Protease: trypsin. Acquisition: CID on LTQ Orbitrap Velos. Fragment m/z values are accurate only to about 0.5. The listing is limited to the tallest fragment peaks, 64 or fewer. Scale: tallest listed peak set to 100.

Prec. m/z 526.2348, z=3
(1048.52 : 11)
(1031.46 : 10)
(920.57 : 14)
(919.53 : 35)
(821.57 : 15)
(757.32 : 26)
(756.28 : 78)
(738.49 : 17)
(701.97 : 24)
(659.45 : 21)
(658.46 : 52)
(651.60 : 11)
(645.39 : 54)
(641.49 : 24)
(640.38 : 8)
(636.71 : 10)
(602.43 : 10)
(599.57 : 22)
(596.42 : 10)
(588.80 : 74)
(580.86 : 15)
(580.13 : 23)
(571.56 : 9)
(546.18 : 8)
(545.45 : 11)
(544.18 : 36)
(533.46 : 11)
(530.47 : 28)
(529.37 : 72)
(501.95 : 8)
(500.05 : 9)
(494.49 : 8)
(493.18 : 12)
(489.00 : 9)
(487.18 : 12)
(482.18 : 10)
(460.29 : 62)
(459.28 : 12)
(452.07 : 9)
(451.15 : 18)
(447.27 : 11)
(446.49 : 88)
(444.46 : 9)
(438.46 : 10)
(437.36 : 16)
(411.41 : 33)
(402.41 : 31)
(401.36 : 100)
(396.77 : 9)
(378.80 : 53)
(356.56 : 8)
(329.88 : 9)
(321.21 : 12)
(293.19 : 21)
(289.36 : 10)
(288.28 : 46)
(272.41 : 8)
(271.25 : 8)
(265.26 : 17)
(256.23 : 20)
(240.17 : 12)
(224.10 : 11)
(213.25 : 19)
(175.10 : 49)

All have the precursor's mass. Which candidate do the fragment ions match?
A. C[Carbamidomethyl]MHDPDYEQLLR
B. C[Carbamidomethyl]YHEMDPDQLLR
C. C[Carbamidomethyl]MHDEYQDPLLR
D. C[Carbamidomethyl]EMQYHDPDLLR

Option A.

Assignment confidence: secure
Ions assigned:
y1 +R	175.10
y2 +L	288.28
y3 +L	401.36
y4 +Q	529.37
y4++	265.26
y5 +E	658.46
y5++	329.88
y6 +Y	821.57
y6++	411.41
b4	544.18
b5++ +P	321.21
b6 +D	756.28
b6++	378.80
b7++ +Y	460.29
b8 +E	1048.52
b9++ +Q	588.80
b10++ +L	645.39
b11++ +L	701.97
y2-NH3	271.25
y3 isotope	402.41
y4 isotope	530.47
y5 isotope	659.45
b6 isotope	757.32